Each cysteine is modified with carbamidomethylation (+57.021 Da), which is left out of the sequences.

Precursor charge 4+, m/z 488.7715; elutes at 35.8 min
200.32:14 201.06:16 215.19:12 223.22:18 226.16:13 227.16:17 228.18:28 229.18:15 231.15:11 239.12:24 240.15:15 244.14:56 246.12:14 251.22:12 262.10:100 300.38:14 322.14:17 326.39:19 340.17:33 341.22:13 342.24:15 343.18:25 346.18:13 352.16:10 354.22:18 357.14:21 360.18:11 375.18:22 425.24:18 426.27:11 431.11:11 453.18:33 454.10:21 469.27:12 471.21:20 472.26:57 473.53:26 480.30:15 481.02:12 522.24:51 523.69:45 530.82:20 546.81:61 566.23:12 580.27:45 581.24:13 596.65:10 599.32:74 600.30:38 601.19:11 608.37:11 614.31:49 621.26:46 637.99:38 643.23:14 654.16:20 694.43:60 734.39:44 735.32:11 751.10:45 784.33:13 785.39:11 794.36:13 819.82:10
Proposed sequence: LTTHILDLTCGKPAANVK
Match confidence: 99%
Next best: n/a
PTMs: only the fixed ones | Elemental formula: C85H146N24O26S | Calculated mass: 1951.0561 Da | Matched intensity: 26% | Bonds covered: 11 of 17 | Precursor neutral mass: 1951.057 Da | Order taken from the database: L1-T2, T3-H4, T9-C10, G11-K12, P13-A14, V17-K18
Peak assignments:
b2	215.19
b4(2+)	227.16
y2-H2O	228.18
y2	246.12
b6(2+)	340.17
y3-H2O	342.24
y3	360.18
y4	431.11
b4	453.18
y10(2+)	523.69
b5	566.23
y11(2+) or y16(3+)	580.27
y6	599.32
y6 13C	600.30
y8	784.33
b7	794.36

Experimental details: Sampled organism(s): Bacillus subtilis subsp. subtilis NCIB 3610 = ATCC 6051 = DSM 10. Sample conditions: strain: NCIB 3610; material: pellicle biofilm cells; time: 32 h. Protease used: trypsin. Peptide fragmentation: HCD. Fragment tolerance: 0.5 m/z.